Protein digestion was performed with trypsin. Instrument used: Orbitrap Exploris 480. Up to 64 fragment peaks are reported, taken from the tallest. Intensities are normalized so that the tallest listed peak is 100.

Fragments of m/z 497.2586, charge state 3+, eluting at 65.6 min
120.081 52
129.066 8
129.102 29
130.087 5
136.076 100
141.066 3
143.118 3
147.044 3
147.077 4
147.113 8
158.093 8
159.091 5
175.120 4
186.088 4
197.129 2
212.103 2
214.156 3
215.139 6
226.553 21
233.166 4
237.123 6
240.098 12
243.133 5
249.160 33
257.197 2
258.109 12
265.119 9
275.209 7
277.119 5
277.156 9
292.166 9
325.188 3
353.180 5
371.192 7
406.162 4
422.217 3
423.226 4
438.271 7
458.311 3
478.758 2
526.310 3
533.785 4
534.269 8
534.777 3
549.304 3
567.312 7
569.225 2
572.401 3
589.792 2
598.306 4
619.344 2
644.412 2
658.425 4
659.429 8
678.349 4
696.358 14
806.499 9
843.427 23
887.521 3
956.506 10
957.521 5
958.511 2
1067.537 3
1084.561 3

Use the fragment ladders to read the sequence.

The precursor's neutral mass is 1488.754 Da, given m/z 497.2586 and charge 3+.

y ions: C-terminus first, starting mass water plus a proton (19.018):
y1 147.113: +128.095 = K
y2 275.209: +128.096 = K
y3 438.271: +163.062 = Y
y4 567.312: +129.041 = E
y5 696.358: +129.046 = E
y6 843.427: +147.069 = F
y7 956.506: +113.079 = L/I
y8 1084.561: +128.055 = Q
Step from the final y ion to the whole peptide (MH+): 405.20 = a stretch that the mass alone does not identify

Putting the steps together: [gap 405.20]QLFEEYKK. This is not a full sequence. L stands for leucine or isoleucine, which have the same mass.

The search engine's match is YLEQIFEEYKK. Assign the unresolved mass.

YLE weighs 405.190, for the gap of 405.20.
Whole peptide: calculated 1488.750 Da, measured 1488.754.

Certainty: almost certain, 99%
Fragment assignments: 120.081 is F immonium, 129.102 is y1-H2O, 130.087 is y1-NH3, 136.076 is Y immonium, 147.113 is y1, 215.139 is int LE-CO, 240.098 is int EQ-H2O, 243.133 is int LE, 249.160 is a2, 257.197 is y2-H2O, 258.109 is int EQ, 275.209 is y2, 277.119 is int FE, 277.156 is b2, 292.166 is int YK, 353.180 is int LEQ-H2O, 371.192 is int LEQ, 406.162 is int FEE, 422.217 is y6++, 438.271 is y3, 478.758 is y7++, 533.785 is y8-H2O++, 534.269 is y8-NH3++, 549.304 is y4-H2O, 567.312 is y4, 569.225 is int FEEY, 598.306 is y9-H2O++, 678.349 is y5-H2O, 696.358 is y5, 843.427 is y6, 956.506 is y7, 1067.537 is y8-NH3, 1084.561 is y8